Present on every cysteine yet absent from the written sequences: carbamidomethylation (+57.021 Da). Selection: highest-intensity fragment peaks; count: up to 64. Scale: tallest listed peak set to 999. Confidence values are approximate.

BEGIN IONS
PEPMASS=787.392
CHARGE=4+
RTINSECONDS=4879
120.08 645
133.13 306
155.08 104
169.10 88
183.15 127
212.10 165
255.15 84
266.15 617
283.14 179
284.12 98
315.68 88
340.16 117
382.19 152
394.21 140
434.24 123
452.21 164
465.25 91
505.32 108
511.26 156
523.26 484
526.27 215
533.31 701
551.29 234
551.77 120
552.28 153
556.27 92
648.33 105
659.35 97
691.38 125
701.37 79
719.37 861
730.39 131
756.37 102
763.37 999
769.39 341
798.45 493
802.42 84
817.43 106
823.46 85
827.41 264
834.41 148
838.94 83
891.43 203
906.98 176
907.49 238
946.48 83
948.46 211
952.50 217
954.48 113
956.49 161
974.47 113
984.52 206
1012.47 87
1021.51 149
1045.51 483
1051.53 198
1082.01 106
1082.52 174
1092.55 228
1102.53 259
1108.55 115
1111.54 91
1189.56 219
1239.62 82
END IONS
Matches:
  DAPPAPAVPPAPPAQASFGAFSGPGGAPDSAFAR, probability 0.90
Formula: C143H208N38O43
Share of listed intensity explained: 61%
Protein's organism: Homo sapiens
Fragment annotation: 551.29 = y5 | 763.37 = y7 | 382.19 = y7²⁺ | 834.41 = y8 | 891.43 = y9 | 948.46 = y10 | 1045.51 = y11 | 523.26 = y11²⁺ | 1102.53 = y12 | 551.77 = y12²⁺ | 1189.56 = y13 | 1082.01 = y23²⁺ | 284.12 = b3 | 452.21 = b5 | 719.37 = b8 | 984.52 = b11 | 701.37 = b8-H2O | 691.38 = a8 | 155.08 = internal-GP | 169.10 = internal-AP | 212.10 = internal-GPG | 266.15 = internal-APP | 283.14 = internal-PGGA | 394.21 = internal-PPAQ | 465.25 = internal-PPAQA | 533.31 = internal-PPAPAV | 552.28 = internal-PPAQAS | 120.08 = imm(F) | 1082.52 = y23²⁺ M+1

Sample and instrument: Organism of origin: Homo sapiens. Sample details: extract: whole proteome; method: triplex SILAC (light/medium/heavy), basic reversed-phase fractionation, Q Exactive; silac mix: light DMSO, medium lenalidomide 1 uM, heavy lenalidomide 10 uM; fraction: 11. Proteolytic enzyme: trypsin. Fragmentation was carried out by HCD.